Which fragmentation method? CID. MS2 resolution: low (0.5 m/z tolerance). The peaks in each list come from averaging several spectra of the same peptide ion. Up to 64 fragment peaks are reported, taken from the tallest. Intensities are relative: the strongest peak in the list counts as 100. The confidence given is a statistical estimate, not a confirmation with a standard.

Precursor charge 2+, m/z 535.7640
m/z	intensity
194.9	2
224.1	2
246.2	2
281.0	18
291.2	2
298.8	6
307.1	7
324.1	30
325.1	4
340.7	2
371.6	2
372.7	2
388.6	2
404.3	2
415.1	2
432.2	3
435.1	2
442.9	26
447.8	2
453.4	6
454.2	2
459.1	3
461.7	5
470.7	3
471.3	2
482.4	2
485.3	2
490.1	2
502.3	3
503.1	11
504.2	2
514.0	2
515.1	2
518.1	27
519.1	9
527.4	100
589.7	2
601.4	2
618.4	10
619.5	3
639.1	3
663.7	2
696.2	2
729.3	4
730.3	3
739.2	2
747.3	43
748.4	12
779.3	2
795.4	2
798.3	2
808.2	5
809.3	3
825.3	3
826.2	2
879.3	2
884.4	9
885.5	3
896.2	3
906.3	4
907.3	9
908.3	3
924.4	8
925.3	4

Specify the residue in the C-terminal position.
Lysine, symbol K.

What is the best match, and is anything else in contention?
* WHEWWVK: 99%

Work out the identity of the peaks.
y2 (246.2), b2 (324.1), y3 (432.2), b3-H2O (435.1), y6^2 (442.9), y4 (618.4), y4 isotope (619.5), b4 (639.1), y5-H2O (729.3), y5 (747.3), y5 isotope (748.4), b5 (825.3), b5 isotope (826.2), y6 (884.4), y6 isotope (885.5), b6-H2O (906.3), b6 (924.4), b6 isotope (925.3)

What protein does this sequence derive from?
Uncharacterized glutaminase C222.08c (SPAC222.08c, Q9UTE4), residues 217 to 223.

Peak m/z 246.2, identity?
The signal at m/z 246.2 corresponds to y2, namely the last 2 residues (VK), charge 1+.